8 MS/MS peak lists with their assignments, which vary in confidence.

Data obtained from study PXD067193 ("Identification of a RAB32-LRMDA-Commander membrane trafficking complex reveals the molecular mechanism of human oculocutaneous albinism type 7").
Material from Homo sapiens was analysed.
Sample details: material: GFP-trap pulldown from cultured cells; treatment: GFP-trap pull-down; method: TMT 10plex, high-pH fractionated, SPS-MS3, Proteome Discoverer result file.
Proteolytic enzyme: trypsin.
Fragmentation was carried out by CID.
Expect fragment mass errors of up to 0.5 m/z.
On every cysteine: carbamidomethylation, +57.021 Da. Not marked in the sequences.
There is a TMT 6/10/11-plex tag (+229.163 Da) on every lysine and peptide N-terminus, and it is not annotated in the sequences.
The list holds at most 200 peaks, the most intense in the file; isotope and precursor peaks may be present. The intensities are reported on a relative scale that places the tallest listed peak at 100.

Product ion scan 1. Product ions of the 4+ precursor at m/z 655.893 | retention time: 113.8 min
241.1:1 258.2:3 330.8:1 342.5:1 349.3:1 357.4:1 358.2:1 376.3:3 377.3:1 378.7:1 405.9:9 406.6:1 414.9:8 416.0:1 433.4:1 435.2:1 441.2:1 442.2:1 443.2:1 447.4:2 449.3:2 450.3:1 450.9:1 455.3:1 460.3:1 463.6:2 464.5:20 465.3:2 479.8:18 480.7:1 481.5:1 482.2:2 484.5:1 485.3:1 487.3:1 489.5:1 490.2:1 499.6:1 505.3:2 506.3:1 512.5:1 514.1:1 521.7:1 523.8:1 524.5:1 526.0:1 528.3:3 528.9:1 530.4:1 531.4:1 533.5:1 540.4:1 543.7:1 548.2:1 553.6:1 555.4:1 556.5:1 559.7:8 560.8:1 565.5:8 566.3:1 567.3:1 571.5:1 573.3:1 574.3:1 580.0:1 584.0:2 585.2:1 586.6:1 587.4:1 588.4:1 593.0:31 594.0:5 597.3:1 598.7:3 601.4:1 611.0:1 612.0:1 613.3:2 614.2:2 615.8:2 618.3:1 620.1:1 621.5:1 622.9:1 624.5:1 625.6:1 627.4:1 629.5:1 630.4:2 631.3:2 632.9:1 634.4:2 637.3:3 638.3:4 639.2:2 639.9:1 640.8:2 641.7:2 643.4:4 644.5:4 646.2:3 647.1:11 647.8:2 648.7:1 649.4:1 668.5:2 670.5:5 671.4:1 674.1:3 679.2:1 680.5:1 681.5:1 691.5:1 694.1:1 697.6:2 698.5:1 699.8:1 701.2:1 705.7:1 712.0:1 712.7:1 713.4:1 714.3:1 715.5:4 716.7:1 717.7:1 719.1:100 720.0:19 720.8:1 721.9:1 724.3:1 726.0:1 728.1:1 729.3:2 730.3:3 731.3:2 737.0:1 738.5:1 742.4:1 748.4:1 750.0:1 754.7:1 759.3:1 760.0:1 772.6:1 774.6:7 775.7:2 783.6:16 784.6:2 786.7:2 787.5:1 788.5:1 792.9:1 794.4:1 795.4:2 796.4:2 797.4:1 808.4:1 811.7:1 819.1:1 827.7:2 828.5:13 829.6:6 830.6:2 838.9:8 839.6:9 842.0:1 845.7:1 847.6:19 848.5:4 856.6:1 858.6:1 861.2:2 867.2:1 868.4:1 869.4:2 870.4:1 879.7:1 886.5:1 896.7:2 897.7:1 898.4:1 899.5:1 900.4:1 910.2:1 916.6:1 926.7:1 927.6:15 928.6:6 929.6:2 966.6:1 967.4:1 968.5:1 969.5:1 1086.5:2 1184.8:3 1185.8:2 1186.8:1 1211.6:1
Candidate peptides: {"ALSITLVQEPPPVSTVVHFK": "99%"}
Elemental formula: C117[13C]8H204N26[15N]2O32; Monoisotopic mass: 2619.5406 Da; Matched intensity: 45%; Protein match: Tensin-3 (TNS3, Q68CZ2)
Peak annotations: 376.3 = y1 +K | 670.5 = y10²⁺ | 447.4 = y10³⁺ | 719.1 = y11²⁺ +P | 479.8 = y11³⁺ | 783.6 = y12²⁺ +E | 847.6 = y13²⁺ +Q | 565.5 = y13³⁺ | 715.5 = b5 | 828.5 = b6 +L | 414.9 = b6²⁺ | 927.6 = b7 +V | 464.5 = b7²⁺ | 1184.8 = b9 +QE | 505.3 = y2-H2O | 643.4 = y3-NH3 | 377.3 = y1 M+1 | 506.3 = y2-H2O M+1 | 716.7 = b5 M+1 | 829.6 = b6 M+1 | 928.6 = b7 M+1 | 1185.8 = b9 M+1

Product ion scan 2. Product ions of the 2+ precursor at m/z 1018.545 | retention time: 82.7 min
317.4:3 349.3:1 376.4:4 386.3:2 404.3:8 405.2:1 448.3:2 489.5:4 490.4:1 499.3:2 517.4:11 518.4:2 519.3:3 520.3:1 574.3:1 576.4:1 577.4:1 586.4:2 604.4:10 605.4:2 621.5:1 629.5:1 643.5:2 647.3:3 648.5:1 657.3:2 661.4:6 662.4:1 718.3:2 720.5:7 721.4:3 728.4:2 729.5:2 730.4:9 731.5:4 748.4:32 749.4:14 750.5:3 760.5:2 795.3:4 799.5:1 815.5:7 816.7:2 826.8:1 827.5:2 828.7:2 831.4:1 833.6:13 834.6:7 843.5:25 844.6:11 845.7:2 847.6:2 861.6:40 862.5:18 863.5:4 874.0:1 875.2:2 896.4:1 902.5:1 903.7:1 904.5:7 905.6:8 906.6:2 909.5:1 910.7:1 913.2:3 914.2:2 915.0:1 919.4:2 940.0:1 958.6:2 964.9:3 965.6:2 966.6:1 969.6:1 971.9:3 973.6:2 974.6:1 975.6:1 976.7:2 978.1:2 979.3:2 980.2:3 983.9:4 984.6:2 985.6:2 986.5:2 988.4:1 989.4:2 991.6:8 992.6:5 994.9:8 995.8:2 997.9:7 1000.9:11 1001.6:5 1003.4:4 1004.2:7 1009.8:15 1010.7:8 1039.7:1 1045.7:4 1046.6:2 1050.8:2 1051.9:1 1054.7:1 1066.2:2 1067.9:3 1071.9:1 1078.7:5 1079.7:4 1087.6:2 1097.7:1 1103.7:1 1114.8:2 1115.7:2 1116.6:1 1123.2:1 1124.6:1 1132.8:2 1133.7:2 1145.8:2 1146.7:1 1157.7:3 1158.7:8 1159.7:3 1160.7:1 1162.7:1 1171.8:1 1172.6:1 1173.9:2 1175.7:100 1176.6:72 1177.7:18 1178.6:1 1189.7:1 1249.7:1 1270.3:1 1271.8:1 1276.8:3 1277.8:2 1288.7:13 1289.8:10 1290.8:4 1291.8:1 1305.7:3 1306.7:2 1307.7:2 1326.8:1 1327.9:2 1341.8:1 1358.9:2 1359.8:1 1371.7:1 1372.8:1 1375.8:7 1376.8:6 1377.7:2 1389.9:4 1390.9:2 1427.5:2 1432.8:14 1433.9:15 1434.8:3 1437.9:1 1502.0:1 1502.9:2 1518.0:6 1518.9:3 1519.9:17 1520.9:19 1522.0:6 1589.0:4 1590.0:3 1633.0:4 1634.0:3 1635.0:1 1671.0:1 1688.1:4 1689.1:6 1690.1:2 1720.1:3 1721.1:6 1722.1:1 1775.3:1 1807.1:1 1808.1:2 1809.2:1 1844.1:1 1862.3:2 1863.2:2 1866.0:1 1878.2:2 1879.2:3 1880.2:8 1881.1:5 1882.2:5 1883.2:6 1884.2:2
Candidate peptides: {"SSISGSLPSSGSLQAVSSR": "99%"}
Elemental formula: C81[13C]4H147N24[15N]O32; Monoisotopic mass: 2035.0749 Da; Matched intensity: 63%; Protein match: Rab11 family-interacting protein 5 (RAB11FIP5, Q9BXF6)
Peak annotations: 448.3 = y4 | 519.3 = y5 +A | 647.3 = y6 +Q | 760.5 = y7 +L | 847.6 = y8 +S | 904.5 = y9 +G | 991.6 = y10 +S | 1078.7 = y11 +S | 1175.7 = y12 +P | 1288.7 = y13 +L | 1375.8 = y14 +S | 1432.8 = y15 +G | 1519.9 = y16 +S | 404.3 = b2 +SS | 517.4 = b3 +I | 604.4 = b4 +S | 661.4 = b5 +G | 748.4 = b6 +S | 861.6 = b7 +L | 958.6 = b8 +P | 1045.7 = b9 +S | 1132.8 = b10 +S | 1276.8 = b12 +GS | 1389.9 = b13 +L | 1518.0 = b14 +Q | 1589.0 = b15 +A | 1688.1 = b16 +V | 1157.7 = y12-H2O | 1158.7 = y12-NH3 | 386.3 = b2-H2O | 643.5 = b5-H2O | 730.4 = b6-H2O | 843.5 = b7-H2O | 376.4 = a2 | 720.5 = a6 | 833.6 = a7 | 1009.8 = precursor-H2O²⁺ | 405.2 = b2 M+1 | 518.4 = b3 M+1 | 520.3 = y5 M+1 | 605.4 = b4 M+1 | 648.5 = y6 M+1 | 662.4 = b5 M+1 | 749.4 = b6 M+1 | 844.6 = b7-H2O M+1 | 862.5 = b7 M+1 | 992.6 = y10 M+1 | 1046.6 = b9 M+1 | 1079.7 = y11 M+1 | 1133.7 = b10 M+1 | 1159.7 = y12-NH3 M+1 | 1176.6 = y12 M+1 | 1277.8 = b12 M+1 | 1289.8 = y13 M+1 | 1376.8 = y14 M+1 | 1390.9 = b13 M+1 | 1433.9 = y15 M+1 | 1518.9 = b14 M+1 | 1520.9 = y16 M+1 | 1590.0 = b15 M+1

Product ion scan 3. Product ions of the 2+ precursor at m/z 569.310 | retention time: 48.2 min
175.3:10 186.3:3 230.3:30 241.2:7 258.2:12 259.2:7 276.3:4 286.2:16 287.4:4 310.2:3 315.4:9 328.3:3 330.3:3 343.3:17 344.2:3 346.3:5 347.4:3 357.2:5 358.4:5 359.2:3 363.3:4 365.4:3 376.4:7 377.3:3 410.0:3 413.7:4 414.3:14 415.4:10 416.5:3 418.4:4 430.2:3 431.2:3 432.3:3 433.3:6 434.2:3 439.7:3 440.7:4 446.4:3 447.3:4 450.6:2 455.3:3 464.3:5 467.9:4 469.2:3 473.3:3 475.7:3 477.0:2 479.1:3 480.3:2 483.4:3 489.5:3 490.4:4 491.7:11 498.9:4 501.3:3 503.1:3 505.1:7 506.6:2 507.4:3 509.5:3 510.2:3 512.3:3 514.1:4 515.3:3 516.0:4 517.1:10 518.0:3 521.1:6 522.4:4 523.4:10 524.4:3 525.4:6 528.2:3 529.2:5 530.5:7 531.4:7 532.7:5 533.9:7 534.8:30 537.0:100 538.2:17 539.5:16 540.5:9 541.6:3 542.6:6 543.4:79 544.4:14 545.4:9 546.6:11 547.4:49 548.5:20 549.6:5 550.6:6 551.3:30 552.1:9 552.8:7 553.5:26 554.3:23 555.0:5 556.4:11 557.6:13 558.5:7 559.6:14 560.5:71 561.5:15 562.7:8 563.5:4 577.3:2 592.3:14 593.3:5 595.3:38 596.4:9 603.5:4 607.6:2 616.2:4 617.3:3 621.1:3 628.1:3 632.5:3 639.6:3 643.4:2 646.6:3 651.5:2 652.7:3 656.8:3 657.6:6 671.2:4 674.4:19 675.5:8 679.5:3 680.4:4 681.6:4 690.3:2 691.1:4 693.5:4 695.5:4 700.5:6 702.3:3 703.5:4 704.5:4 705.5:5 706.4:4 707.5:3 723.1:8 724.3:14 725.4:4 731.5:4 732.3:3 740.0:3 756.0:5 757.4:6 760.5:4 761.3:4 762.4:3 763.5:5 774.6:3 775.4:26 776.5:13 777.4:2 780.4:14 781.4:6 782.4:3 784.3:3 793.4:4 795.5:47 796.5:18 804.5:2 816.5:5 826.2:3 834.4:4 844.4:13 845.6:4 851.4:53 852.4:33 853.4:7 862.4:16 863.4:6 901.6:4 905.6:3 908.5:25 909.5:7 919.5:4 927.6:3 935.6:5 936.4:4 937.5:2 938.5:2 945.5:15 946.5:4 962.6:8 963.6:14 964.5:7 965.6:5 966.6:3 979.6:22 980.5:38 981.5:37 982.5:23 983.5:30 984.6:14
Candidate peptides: {"LAEMTSTR": "99%"}
Elemental formula: C44[13C]4H85N12[15N]O16S; Monoisotopic mass: 1136.6062 Da; Matched intensity: 28%; Protein match: Retinoblastoma-associated protein (RB1, P06400)
Peak annotations: 175.3 = y1 +R | 464.3 = y4 +TST | 595.3 = y5 +M | 724.3 = y6 +E | 795.5 = y7 +A | 343.3 = b1 +L | 414.3 = b2 +A | 543.4 = b3 +E | 674.4 = b4 +M | 775.4 = b5 +T | 862.4 = b6 +S | 963.6 = b7 +T | 258.2 = y2-H2O | 577.3 = y5-H2O | 525.4 = b3-H2O | 844.4 = b6-H2O | 945.5 = b7-H2O | 315.4 = a1 | 560.5 = precursor-H2O²⁺ | 544.4 = b3 M+1 | 596.4 = y5 M+1 | 675.5 = b4 M+1 | 725.4 = y6 M+1 | 776.5 = b5 M+1 | 796.5 = y7 M+1 | 845.6 = b6-H2O M+1 | 863.4 = b6 M+1 | 946.5 = b7-H2O M+1 | 964.5 = b7 M+1

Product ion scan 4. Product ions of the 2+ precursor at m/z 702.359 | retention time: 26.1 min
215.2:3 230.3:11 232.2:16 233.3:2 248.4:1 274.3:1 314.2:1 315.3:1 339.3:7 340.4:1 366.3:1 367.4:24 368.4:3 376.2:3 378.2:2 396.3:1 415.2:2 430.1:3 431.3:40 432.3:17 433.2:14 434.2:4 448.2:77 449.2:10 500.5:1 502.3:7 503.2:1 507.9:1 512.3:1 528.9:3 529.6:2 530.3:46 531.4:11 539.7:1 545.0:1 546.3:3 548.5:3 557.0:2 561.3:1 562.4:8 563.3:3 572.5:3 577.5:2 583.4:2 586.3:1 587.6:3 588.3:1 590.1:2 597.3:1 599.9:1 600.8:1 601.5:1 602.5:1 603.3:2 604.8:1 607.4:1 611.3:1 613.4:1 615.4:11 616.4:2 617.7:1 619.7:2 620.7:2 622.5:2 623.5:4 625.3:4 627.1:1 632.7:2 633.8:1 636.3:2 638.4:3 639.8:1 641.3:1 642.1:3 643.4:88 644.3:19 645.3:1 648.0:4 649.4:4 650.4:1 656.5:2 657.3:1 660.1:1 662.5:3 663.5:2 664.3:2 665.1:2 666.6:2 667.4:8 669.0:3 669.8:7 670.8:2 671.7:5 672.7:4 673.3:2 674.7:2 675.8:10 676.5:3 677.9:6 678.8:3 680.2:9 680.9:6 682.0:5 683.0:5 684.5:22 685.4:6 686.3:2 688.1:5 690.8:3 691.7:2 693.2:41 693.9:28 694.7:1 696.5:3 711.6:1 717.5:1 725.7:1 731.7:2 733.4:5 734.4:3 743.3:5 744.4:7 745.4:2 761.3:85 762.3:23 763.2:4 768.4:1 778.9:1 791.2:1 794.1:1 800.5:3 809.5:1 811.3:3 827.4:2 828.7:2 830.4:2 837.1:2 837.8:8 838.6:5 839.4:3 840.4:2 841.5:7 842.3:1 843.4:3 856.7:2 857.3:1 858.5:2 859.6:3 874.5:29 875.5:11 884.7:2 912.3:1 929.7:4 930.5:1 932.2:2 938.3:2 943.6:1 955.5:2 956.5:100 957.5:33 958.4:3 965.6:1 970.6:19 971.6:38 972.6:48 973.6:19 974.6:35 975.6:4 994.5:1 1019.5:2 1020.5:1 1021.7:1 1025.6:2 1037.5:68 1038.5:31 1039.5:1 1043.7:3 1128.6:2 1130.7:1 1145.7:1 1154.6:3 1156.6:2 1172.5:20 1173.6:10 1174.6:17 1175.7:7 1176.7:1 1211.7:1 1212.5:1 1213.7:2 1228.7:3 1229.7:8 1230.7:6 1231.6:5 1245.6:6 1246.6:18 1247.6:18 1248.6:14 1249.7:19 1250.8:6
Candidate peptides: {"HYIPTDSEGR": "99%"}
Elemental formula: C58[13C]4H95N16[15N]O20; Monoisotopic mass: 1402.7044 Da; Matched intensity: 52%; Protein match: BTB/POZ domain-containing protein KCTD7 (KCTD7, Q96MP8)
Peak annotations: 232.2 = y2 +GR | 448.2 = y4 +SE | 761.3 = y7 +PTD | 874.5 = y8 +I | 1037.5 = y9 +Y | 367.4 = b1 +H | 530.3 = b2 +Y | 643.4 = b3 +I | 841.5 = b5 +PT | 956.5 = b6 +D | 1043.7 = b7 +S | 1172.5 = b8 +E | 1229.7 = b9 +G | 743.3 = y7-H2O | 1019.5 = y9-H2O | 625.3 = b3-H2O | 1154.6 = b8-H2O | 339.3 = a1 | 502.3 = a2 | 615.4 = a3 | 693.2 = precursor-H2O²⁺ | 368.4 = b1 M+1 | 449.2 = y4 M+1 | 531.4 = b2 M+1 | 644.3 = b3 M+1 | 762.3 = y7 M+1 | 842.3 = b5 M+1 | 875.5 = y8 M+1 | 957.5 = b6 M+1 | 1038.5 = y9 M+1 | 1173.6 = b8 M+1 | 1230.7 = b9 M+1

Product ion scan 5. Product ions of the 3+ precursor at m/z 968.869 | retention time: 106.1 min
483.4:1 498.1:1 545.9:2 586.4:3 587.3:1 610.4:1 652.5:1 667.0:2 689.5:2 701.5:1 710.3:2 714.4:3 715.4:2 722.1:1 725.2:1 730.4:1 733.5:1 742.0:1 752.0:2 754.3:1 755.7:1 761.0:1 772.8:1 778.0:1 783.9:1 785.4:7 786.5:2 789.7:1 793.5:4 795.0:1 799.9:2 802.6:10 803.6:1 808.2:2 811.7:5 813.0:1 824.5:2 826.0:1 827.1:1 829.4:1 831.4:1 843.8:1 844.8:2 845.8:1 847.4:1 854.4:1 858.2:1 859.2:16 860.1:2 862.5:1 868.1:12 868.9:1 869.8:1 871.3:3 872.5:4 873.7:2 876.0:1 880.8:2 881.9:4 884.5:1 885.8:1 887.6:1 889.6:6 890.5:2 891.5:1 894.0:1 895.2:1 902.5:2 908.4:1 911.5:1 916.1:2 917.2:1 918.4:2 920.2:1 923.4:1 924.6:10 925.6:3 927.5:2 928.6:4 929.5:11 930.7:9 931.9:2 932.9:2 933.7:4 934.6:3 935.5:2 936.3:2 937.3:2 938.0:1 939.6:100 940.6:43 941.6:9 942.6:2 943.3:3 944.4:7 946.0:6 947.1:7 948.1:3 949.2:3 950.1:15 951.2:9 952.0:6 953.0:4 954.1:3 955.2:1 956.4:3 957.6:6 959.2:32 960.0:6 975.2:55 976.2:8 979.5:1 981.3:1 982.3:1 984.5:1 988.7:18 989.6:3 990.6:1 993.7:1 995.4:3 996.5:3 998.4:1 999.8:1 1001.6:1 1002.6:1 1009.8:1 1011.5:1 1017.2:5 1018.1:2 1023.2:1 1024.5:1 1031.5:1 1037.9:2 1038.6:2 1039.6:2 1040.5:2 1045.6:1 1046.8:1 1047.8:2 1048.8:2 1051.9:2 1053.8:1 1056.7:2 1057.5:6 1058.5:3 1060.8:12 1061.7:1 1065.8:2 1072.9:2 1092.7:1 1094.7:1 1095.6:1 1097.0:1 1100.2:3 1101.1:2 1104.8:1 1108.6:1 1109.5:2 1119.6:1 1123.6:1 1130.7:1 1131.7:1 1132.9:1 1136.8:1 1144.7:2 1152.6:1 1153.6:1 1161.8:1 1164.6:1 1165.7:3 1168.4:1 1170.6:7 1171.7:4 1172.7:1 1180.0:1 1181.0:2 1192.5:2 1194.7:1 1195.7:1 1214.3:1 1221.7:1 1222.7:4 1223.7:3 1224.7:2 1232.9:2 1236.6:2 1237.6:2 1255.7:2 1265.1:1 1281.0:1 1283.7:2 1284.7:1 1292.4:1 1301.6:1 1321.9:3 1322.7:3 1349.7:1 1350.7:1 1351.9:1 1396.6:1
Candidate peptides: {"KSDITSELSTTIIQGSPAALEER": "99%"}
Elemental formula: C119[13C]8H216N30[15N]2O44; Monoisotopic mass: 2903.5857 Da; Matched intensity: 19%; Protein match: Centrosomal protein of 192 kDa (CEP192, Q8TEP8)
Peak annotations: 785.4 = y7 | 872.5 = y8 +S | 929.5 = y9 +G | 1057.5 = y10 +Q | 1170.6 = y11 +I | 1283.7 = y12 +I | 811.7 = b11²⁺ | 868.1 = b12²⁺ +I | 924.6 = b13²⁺ +I | 988.7 = b14²⁺ +Q | 1017.2 = b15²⁺ +G | 1060.8 = b16²⁺ +S | 802.6 = b11-H2O²⁺ | 859.2 = b12-H2O²⁺ | 786.5 = y7 M+1 | 930.7 = y9 M+1 | 1171.7 = y11 M+1 | 1284.7 = y12 M+1

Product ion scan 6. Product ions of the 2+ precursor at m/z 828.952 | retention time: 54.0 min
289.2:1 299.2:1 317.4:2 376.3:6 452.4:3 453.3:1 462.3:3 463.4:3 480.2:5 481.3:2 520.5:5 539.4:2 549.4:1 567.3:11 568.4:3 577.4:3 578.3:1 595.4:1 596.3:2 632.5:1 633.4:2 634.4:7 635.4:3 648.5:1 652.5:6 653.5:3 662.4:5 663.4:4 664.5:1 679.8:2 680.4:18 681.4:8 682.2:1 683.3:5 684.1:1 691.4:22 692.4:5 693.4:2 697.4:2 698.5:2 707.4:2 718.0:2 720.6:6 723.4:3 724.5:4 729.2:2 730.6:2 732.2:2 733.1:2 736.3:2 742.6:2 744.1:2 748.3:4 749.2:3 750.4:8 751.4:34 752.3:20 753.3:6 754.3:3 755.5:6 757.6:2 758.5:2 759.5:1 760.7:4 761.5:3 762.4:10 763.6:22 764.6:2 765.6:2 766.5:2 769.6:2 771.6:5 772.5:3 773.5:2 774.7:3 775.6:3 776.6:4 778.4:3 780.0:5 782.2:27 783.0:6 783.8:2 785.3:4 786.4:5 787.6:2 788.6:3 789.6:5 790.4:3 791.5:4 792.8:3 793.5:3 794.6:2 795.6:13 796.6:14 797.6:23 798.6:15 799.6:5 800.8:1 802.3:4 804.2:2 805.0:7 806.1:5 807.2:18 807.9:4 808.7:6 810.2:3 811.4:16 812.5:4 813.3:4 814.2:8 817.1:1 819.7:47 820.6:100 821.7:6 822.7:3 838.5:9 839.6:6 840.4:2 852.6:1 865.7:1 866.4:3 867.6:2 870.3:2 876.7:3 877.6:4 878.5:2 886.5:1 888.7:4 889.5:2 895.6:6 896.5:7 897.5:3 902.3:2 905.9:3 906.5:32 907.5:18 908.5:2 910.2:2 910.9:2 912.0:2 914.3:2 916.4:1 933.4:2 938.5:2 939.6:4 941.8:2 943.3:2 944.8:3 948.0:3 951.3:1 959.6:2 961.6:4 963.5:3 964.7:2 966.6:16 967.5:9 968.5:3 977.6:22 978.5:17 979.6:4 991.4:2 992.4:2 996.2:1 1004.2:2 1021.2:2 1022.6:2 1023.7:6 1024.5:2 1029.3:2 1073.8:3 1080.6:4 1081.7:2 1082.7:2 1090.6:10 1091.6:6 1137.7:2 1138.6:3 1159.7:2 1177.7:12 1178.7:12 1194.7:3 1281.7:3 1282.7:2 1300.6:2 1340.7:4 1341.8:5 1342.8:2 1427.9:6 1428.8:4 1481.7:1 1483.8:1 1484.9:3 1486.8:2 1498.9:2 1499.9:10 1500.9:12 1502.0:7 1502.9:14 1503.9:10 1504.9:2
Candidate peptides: {"SYSLASGAGGGGSK": "99%"}
Elemental formula: C65[13C]8H119N17[15N]2O24; Monoisotopic mass: 1655.8884 Da; Matched intensity: 32%; Protein match: Ras-related protein Rab-40C (RAB40C, Q96S21)
Peak annotations: 376.3 = y1 +K | 463.4 = y2 +S | 520.5 = y3 +G | 577.4 = y4 +G | 634.4 = y5 +G | 691.4 = y6 +G | 762.4 = y7 +A | 906.5 = y9 +SG | 977.6 = y10 +A | 1090.6 = y11 +L | 1177.7 = y12 +S | 1340.7 = y13 +Y | 567.3 = b3 +SYS | 680.4 = b4 +L | 751.4 = b5 +A | 838.5 = b6 +S | 966.6 = b8 +GA | 1080.6 = b10 +GG | 1194.7 = b12 +GG | 1281.7 = b13 +S | 959.6 = y10-H2O | 462.3 = b2-H2O | 662.4 = b4-H2O | 877.6 = b7-H2O | 452.4 = a2 | 652.5 = a4 | 568.4 = b3 M+1 | 578.3 = y4 M+1 | 635.4 = y5 M+1 | 681.4 = b4 M+1 | 692.4 = y6 M+1 | 752.3 = b5 M+1 | 839.6 = b6 M+1 | 878.5 = b7-H2O M+1 | 907.5 = y9 M+1 | 967.5 = b8 M+1 | 978.5 = y10 M+1 | 1081.7 = b10 M+1 | 1091.6 = y11 M+1 | 1282.7 = b13 M+1

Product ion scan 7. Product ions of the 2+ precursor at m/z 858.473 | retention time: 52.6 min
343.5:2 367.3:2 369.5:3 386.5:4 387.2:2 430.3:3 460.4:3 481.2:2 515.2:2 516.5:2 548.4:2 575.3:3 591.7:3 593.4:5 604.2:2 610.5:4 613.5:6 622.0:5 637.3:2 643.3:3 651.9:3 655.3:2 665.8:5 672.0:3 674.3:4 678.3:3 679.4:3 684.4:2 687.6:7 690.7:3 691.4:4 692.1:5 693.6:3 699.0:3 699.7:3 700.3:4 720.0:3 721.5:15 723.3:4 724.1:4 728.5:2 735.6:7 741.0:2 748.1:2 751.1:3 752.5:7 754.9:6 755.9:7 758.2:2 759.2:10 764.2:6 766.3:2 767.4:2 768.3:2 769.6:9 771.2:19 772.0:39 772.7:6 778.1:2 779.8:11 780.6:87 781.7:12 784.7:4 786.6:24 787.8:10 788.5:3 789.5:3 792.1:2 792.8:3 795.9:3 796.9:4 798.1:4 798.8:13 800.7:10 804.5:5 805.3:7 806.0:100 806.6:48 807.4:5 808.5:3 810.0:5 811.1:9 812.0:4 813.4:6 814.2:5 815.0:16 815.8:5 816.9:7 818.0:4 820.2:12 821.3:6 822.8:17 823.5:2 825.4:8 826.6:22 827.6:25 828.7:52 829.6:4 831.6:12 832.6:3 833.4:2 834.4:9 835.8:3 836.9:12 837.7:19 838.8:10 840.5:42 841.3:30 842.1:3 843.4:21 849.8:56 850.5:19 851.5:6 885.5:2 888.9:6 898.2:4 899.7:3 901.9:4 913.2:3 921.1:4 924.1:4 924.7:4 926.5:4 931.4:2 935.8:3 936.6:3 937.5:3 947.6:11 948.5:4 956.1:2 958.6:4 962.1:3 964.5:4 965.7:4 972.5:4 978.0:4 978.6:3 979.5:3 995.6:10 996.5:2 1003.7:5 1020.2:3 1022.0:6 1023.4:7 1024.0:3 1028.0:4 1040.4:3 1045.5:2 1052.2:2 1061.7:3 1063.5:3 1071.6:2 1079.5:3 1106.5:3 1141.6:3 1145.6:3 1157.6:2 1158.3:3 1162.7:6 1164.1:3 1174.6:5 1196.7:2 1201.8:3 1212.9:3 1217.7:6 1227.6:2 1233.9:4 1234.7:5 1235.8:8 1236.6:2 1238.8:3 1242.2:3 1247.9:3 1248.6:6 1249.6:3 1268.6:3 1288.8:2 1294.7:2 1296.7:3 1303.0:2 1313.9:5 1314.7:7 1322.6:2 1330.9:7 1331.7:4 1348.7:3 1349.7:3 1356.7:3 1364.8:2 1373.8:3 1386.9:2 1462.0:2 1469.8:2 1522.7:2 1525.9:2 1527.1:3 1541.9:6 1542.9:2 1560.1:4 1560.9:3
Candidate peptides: {"ISYQPENIRPNR": "90%"}
Elemental formula: C72[13C]4H123N22[15N]O22; Monoisotopic mass: 1714.9318 Da; Matched intensity: 9%; Protein match: Tripartite motif-containing protein 5 (TRIM5, Q9C035)
Peak annotations: 655.3 = y5 | 769.6 = y6 +N | 995.6 = y8 +PE | 430.3 = b2 +IS | 593.4 = b3 +Y | 721.5 = b4 +Q | 947.6 = b6 +PE | 1174.6 = b8 +NI | 575.3 = b3-H2O | 849.8 = precursor-H2O²⁺ | 948.5 = b6 M+1 | 996.5 = y8 M+1

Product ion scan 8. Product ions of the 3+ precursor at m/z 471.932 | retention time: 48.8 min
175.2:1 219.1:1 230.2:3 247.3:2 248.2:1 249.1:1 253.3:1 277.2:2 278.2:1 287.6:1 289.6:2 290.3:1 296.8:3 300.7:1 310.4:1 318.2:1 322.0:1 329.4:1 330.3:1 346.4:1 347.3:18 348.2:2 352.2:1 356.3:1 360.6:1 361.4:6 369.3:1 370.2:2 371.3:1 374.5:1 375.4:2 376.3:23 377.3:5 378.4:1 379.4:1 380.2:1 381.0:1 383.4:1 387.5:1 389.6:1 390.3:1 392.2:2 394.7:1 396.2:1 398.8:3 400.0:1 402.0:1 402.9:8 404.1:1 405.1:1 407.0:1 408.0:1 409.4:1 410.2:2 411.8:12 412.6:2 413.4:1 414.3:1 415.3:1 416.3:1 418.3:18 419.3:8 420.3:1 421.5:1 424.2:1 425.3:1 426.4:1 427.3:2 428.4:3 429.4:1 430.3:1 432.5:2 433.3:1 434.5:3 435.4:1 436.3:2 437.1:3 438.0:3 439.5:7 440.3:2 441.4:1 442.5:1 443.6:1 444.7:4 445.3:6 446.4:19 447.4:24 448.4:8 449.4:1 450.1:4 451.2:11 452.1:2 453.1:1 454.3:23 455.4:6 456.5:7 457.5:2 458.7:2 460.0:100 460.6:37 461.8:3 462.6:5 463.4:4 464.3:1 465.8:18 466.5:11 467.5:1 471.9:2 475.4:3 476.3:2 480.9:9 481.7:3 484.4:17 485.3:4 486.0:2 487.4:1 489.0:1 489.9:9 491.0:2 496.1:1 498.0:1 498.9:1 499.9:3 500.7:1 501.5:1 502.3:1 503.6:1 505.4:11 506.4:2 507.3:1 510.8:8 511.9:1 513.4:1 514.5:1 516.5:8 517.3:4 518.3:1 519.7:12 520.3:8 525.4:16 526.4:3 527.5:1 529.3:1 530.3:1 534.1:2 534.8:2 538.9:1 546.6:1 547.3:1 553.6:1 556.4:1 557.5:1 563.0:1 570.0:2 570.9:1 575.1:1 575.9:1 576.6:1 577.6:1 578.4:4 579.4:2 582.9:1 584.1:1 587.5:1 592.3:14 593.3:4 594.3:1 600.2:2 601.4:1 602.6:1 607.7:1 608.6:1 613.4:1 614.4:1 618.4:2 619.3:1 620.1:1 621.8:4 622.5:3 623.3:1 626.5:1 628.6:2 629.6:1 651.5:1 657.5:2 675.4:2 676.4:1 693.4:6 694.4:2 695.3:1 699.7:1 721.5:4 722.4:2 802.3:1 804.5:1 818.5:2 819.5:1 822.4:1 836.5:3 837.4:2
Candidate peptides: {"FIQM[+15.9949]GSEK": "75%"}
Peak annotations: 376.3 = y1 +K | 505.4 = y2 +E | 592.3 = y3 +S | 398.8 = y5²⁺ +M[+15.9949]G | 411.8 = b5²⁺ | 446.4 = b6-H2O²⁺ | 519.7 = b7²⁺ or y7²⁺ | 506.4 = y2 M+1 | 593.3 = y3 M+1